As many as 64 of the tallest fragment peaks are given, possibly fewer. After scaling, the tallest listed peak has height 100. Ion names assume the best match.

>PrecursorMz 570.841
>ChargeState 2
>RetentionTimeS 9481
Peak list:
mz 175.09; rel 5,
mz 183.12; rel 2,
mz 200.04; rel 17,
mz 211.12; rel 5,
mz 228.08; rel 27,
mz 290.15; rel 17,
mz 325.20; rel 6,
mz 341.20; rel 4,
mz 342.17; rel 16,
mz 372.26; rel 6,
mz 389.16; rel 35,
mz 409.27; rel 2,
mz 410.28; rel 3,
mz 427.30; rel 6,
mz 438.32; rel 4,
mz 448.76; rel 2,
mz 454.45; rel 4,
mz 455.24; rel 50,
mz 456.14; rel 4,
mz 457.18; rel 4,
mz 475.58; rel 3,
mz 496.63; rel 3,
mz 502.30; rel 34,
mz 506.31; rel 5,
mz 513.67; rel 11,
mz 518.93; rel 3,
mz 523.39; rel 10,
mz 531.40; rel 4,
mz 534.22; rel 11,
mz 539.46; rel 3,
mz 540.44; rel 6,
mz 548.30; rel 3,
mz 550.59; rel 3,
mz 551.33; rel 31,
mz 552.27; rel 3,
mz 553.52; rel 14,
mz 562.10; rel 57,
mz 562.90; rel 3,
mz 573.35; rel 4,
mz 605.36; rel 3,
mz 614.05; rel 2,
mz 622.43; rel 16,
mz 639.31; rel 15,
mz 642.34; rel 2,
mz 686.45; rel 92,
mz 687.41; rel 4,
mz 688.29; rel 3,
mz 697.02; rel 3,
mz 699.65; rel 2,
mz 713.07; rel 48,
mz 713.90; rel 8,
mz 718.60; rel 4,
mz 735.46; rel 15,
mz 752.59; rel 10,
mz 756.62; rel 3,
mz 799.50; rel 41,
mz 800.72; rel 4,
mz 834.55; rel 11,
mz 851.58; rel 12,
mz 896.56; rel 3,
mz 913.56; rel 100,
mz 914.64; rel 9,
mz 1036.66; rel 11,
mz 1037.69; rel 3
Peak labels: 175.09 y1, 200.04 a2, 211.12 b2-NH3, 228.08 b2, 290.15 y2, 325.20 b3-NH3, 342.17 b3, 372.26 y3-NH3, 389.16 y3, 427.30 a4, 438.32 b4-NH3, 455.24 b4, 456.14 b4 M+1, 502.30 y4, 551.33 b5-NH3, 552.27 b5-NH3 M+1, 562.10 precursor-H2O++, 573.35 y5, 622.43 b6-NH3, 639.31 b6, 686.45 y6, 687.41 y6 M+1, 735.46 b7-NH3, 752.59 b7, 799.50 y7, 834.55 b8-NH3, 851.58 b8, 896.56 y8-NH3, 913.56 y8, 914.64 y8 M+1
Putative peptide: NLNLIALVDR (99%)
Matched intensity: 77%
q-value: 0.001

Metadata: Recorded for this sample: organism: Bacillus subtilis; strain: 168 trp+; material: cells; extract: Arg-C digest; method: LTQ Orbitrap Elite, CID. The technique used to fragment the peptides was CID. Fragment tolerance: 0.5 m/z.